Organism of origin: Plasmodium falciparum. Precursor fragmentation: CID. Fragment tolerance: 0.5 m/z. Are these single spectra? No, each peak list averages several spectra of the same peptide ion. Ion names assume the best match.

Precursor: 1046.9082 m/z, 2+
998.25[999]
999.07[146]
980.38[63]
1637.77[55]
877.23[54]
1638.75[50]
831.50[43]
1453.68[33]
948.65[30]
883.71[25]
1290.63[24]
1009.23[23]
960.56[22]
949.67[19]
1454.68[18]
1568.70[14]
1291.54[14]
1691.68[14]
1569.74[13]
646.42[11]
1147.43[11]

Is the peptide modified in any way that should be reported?
Yes. To be listed: phosphorylation on S4.

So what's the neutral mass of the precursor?
2091.802 Da, calculated as (m/z − 1.00728) × 2.

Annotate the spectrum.
646.42: y_5, 831.50: y_7, 883.71: y_15-98^2+, 948.65: b_8-98, 949.67: b_8-98 13C, 960.56: y_8, 998.25: precursor-98^2+, 1290.63: y_11, 1291.54: y_11 13C, 1453.68: y_12, 1454.68: y_12 13C, 1568.70: y_13, 1569.74: y_13 13C, 1637.77: y_14-98, 1638.75: y_14-98 13C, 1691.68: b_14

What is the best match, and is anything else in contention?
DNKS[Phospho]DYENSEANEDNIR (confident)

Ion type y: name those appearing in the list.
y5, y7, y8, y11, y12 and y13.

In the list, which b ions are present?
b14.

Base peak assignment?
That's precursor-98^2+ at m/z 998.25, in other words the whole peptide after loss of phosphoric acid.

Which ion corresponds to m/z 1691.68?
You are looking at b_14 at m/z 1691.68, which corresponds to the first 14 residues (DNKSDYENSEANED), charge 1+.